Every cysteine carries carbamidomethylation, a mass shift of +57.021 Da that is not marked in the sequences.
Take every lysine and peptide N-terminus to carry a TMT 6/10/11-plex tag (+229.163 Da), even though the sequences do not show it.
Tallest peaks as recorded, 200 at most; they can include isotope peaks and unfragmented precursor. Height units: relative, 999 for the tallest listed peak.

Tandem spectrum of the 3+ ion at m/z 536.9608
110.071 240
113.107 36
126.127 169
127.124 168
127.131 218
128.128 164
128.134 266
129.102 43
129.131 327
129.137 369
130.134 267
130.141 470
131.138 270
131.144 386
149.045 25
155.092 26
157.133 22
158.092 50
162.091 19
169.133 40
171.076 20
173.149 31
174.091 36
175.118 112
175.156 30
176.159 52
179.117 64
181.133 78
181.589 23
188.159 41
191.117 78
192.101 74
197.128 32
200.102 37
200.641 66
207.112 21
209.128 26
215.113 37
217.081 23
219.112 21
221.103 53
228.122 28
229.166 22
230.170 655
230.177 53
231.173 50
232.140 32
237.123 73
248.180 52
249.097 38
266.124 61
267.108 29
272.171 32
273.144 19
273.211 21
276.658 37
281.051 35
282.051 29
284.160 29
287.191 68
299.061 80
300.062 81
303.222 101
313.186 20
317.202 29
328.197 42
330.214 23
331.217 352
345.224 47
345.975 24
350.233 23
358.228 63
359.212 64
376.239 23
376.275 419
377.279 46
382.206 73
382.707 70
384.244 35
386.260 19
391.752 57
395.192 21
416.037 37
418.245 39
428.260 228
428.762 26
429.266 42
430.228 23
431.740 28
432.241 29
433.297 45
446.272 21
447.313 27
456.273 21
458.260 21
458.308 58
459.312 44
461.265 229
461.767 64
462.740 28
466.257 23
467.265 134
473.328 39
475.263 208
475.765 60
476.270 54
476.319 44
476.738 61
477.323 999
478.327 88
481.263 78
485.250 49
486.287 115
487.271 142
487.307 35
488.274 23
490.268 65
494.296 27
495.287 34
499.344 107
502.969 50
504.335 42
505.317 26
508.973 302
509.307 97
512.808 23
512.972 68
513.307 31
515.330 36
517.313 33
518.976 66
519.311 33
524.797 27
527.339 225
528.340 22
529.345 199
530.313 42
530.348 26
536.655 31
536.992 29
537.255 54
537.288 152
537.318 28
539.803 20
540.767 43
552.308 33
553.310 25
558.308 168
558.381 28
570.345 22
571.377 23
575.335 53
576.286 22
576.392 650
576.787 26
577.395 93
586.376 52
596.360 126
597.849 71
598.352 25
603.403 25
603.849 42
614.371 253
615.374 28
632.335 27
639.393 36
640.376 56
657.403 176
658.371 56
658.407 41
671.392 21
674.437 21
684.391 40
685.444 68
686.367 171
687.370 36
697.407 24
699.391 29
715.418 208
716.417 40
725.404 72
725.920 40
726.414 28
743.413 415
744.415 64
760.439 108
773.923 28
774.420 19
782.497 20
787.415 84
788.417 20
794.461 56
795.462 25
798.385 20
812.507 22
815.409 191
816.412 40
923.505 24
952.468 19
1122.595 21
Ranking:
* EQAQEHQALLGR 0.99
Molecular formula: C65[13C]4H114N21[15N]O22 | Calculated mass: 1607.8583 Da | Precursor mass error: +1.4 ppm | Explained intensity: 39% | Bond coverage: 11 of 11 | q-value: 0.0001
What each peak is: imm. H 110.071, reporter 126.127, reporter 127.124, reporter 127.131, reporter 128.128, reporter 128.134, reporter 129.131, reporter 129.137, reporter 130.134, reporter 130.141, reporter 131.138, reporter 131.144, y1-NH3 158.092, y1 175.118, y2-NH3 215.113, cleaved tag 230.170, cleaved tag 13C 231.173, y2 232.140, QAL internal 313.186, y3-NH3 328.197, a1 331.217, y3 345.224, b1 359.212, y4 458.308, b6²⁺ 476.738, b2 487.271, b2 13C 488.274, y5 529.345, a3 530.313, y5 13C 530.348, b7²⁺ 540.767, b3 558.308, b8²⁺ 576.286, b8²⁺ 13C 576.787, y6-NH3 640.376, y6 657.403, a4 658.371, y6 13C 658.407, b4 686.367, b4 13C 687.370, a5 787.415, a5 13C 788.417, y7 794.461, y7 13C 795.462, b5-NH3 798.385, b5 815.409, b5 13C 816.412, y8 923.505, b6 952.468, y10 1122.595

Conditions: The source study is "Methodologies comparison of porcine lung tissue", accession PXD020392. The analysed material came from Sus scrofa domesticus. The proteins had been digested by trypsin. Which instrument and fragmentation? Orbitrap Fusion Lumos and HCD.